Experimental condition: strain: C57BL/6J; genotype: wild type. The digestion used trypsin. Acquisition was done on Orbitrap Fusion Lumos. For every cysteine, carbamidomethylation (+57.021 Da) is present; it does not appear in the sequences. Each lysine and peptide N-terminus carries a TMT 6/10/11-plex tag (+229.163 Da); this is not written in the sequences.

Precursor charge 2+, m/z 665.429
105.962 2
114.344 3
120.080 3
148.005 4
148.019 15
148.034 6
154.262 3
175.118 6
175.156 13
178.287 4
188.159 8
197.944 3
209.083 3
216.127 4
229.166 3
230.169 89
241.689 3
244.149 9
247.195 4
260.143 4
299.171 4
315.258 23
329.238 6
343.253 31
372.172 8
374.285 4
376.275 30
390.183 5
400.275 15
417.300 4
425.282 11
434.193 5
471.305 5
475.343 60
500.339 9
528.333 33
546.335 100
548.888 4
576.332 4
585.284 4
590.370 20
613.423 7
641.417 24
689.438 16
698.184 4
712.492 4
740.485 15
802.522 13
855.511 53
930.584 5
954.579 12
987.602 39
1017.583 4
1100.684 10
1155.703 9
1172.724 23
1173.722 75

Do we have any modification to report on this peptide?
No, nothing to report.

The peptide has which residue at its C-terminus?
K (lysine).

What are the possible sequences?
1) IGQLVDVK, 99%

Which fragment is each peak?
230.17 tag ion, 299.17 internal-GQL, 315.26 a1, 343.25 b1, 376.28 y1, 400.28 b2, 475.34 y2, 500.34 a3, 528.33 b3, 590.37 y3, 613.42 a4, 641.42 b4, 689.44 y4, 712.49 a5, 740.49 b5, 802.52 y5, 855.51 b6, 930.58 y6, 954.58 b7, 987.60 y7

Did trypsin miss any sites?
No missed cleavages.

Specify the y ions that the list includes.
y1, y2, y3, y4, y5, y6 and y7.